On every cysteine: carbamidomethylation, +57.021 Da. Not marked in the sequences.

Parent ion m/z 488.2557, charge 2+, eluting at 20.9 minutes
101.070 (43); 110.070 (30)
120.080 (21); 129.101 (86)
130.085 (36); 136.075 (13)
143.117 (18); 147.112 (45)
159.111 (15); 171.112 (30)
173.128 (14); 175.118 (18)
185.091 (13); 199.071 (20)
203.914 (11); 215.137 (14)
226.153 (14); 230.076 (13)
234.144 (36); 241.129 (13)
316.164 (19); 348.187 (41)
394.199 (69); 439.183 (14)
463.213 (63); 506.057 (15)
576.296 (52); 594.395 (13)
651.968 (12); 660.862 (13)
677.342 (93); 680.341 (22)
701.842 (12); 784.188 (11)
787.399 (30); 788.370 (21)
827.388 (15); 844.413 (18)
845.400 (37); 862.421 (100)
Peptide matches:
1. LGQTLDNSK (confidence 99%)
Elemental formula: C40H70N12O16 | Calculated monoisotopic mass: 974.5033 Da | Precursor mass error: -6.6 ppm | Matched intensity: 69% | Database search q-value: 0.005 | From protein: Isocitrate dehydrogenase [NADP] (Fjoh_2181, A5FHV4) | Species: Flavobacterium johnsoniae | Neutral mass: 974.497 Da | Peptide ends: one end was not made by the enzyme
Assignments:
862.421	y8
677.342	y6
129.101	y1-H2O
394.199	y7-H2O++
463.213	y4
576.296	y5
147.112	y1
101.070	immonium Q
348.187	y3
845.400	y8-NH3
130.085	y1-NH3
234.144	y2
171.112	b2
788.370	y7-NH3
143.117	a2
844.413	y8-H2O
215.137	internal TL
230.076	internal DN

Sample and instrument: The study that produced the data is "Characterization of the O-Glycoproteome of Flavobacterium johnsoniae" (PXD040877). The biological material was derived from Flavobacterium johnsoniae UW101. The sample: strain: UW101; material: soluble fraction; extract: SDS-PAGE gel bands, trypsin digest. Digestion: trypsin. The experiment used Orbitrap Fusion Lumos as its mass spectrometer.